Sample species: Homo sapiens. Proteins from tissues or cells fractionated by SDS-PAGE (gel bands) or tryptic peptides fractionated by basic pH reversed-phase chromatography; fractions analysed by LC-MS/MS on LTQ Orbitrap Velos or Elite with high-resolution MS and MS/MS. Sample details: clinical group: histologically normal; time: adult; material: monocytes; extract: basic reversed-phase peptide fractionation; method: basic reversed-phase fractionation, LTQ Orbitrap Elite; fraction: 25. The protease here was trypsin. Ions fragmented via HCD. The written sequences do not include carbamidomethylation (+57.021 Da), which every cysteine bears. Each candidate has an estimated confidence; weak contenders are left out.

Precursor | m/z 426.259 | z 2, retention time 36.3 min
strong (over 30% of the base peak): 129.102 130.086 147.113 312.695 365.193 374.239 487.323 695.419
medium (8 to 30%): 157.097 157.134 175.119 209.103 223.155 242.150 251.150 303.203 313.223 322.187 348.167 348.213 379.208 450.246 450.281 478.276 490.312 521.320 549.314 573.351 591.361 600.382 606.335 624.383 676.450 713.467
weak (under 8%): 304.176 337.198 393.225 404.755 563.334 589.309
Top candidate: [+43.0058]-IAHLAGVK
Confidence in the match: 99%
Modified residues: carbamylation on the N-terminus
Chemical formula: C38H66N12O10
Share of listed intensity explained: 82%
Protein match: Nucleoprotein TPR (TPR, P12270)
Species: Homo sapiens
Order not fixed by the main ion series: none
Peaks accounted for: {"a1": 129.102, "y1-17": 130.086, "y1": 147.113, "b1": 157.097, "internal-AH": 209.103, "internal-HL-28": 223.155, "internal-LAG": 242.150, "internal-HL": 251.150, "y3": 303.203, "y6^2": 312.695, "internal-AHL": 322.187, "a3": 337.198, "y7^2": 348.213, "b3": 365.193, "y4": 374.239, "internal-HLAG": 379.208, "internal-AHLA": 393.225, "a4": 450.281, "b4": 478.276, "y5": 487.323, "a5": 521.320, "b5": 549.314, "b6": 606.335, "y6": 624.383, "y7": 695.419}